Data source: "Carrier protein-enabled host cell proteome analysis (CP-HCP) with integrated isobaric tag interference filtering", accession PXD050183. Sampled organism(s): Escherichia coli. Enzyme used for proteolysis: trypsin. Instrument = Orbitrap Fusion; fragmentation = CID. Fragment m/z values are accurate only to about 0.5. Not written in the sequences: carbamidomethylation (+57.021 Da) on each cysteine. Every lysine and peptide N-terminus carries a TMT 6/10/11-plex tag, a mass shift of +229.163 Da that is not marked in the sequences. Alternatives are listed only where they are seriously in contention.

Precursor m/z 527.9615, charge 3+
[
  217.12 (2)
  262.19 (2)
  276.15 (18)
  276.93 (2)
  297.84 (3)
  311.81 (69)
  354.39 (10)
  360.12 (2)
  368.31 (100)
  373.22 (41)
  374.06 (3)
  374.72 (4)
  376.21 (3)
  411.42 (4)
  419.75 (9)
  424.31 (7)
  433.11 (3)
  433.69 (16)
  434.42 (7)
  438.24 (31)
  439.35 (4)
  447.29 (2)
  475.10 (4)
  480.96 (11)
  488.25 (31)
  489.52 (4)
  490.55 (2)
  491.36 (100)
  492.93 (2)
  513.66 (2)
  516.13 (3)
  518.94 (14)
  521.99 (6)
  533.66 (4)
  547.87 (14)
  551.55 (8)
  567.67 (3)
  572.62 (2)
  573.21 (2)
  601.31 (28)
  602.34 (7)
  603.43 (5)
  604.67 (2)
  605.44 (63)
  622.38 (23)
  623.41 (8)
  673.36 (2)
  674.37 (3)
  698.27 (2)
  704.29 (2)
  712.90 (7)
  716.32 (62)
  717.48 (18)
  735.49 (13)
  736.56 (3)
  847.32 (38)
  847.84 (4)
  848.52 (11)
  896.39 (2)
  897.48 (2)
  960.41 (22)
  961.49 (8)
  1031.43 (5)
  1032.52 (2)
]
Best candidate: AHIALMDIDPTR
Confidence: very strong
Chemical formula: C66[13C]4H117N18[15N]O20S
Calculated monoisotopic mass: 1580.8548 Da
Explained intensity: 81%
From protein: Alpha-galactosidase (melA, P06720)
Taxon: Escherichia coli
Cleavage: one end was not made by the enzyme
Residues whose order the peaks leave open: A1-H2, T11-R12
Peak labels:
| m/z | ion |
|---|---|
| 276.15 | y2 |
| 311.81 | b4^2+ |
| 368.31 | b5^2+ |
| 373.22 | y3 |
| 374.06 | y3 iso1 |
| 424.31 | y7^2+ |
| 433.69 | b6^2+ |
| 438.24 | b2 |
| 439.35 | b2 iso1 |
| 480.96 | y8^2+ |
| 488.25 | y4 |
| 491.36 | b7^2+ |
| 547.87 | b8^2+ |
| 601.31 | y5 |
| 602.34 | y5 iso1 |
| 605.44 | b9^2+ |
| 622.38 | b4 |
| 623.41 | b4 iso1 |
| 716.32 | y6 |
| 735.49 | b5 |
| 736.56 | b5 iso1 |
| 847.32 | y7 |
| 960.41 | y8 |
| 961.49 | y8 iso1 |
| 1031.43 | y9 |
| 1032.52 | y9 iso1 |